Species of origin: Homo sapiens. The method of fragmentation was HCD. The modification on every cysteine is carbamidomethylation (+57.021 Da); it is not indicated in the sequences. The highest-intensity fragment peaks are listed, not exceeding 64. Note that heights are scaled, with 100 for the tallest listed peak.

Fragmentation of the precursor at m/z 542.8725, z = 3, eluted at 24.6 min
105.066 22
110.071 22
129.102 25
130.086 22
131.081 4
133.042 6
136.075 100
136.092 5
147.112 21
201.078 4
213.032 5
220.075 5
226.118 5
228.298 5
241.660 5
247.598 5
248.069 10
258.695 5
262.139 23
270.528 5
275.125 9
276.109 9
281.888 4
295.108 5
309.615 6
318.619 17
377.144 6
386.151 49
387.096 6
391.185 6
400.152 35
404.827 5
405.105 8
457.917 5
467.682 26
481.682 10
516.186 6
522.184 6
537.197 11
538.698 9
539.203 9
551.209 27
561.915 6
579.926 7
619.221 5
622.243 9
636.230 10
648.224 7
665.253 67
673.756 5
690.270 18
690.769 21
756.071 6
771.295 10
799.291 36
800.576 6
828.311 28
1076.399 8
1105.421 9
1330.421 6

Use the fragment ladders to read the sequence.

Precursor m/z 542.8725 at 3+ works out to 1625.596 Da neutral mass.

In the y series, reading runs from the C-terminus and begins at water plus a proton (19.018):
y1 147.112: +128.094 = K
y2 262.139: +115.027 = D
y3 391.185: +129.046 = E
y4 551.209: +160.024 = C(+57.02)
y5 665.253: +114.044 = N
y6 828.311: +163.058 = Y
y? 1105.421: +277.110 = a mass that would fit N + Y
From the end of the y ladder to the whole peptide (MH+): 521.18 = a gap of unknown composition

b series from the N-terminal end, starting value H+ (1.007):
b2 248.069: +247.062 = a mass that would fit C(+57.02) + S
b4 522.184: +274.115 = a gap consistent with H + H
b? 636.230: +114.046 = a gap consistent with N, or G + G
b? 799.291: +163.061 = Y
b? 1076.399: +277.108 = a mass that would fit N + Y

These steps get as far as [247.062 Da][274.115 Da][114.046 Da]YYNCEDK, leaving the gaps open.

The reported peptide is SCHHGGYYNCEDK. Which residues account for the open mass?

247.062: SC(cam), 247.063 by calculation
274.115: HH, 274.118 by calculation
114.046: GG, 114.043 by calculation
Whole peptide: calculated 1625.599 Da, measured 1625.596.

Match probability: 99%
Peak identities:
  110.071 H immonium
  129.102 y1-H2O
  130.086 y1-NH3
  133.042 C(cam) immonium
  136.075 Y immonium
  147.112 y1
  220.075 a2
  248.069 b2
  262.139 y2
  275.125 HH internal
  276.109 y4++
  309.615 b6-H2O++
  318.619 b6++
  387.096 CED-H2O internal
  391.185 y3
  400.152 b7++
  405.105 CED internal
  481.682 b8++
  516.186 y8-NH3++
  522.184 b4
  537.197 prec-NH3+++
  538.698 b9++
  539.203 b9++ M+1
  551.209 y4
  636.230 b6
  648.224 y5-NH3
  665.253 y5
  690.270 y11++
  690.769 y11++ M+1
  771.295 a7
  799.291 b7
  828.311 y6
  1076.399 b9
  1105.421 y9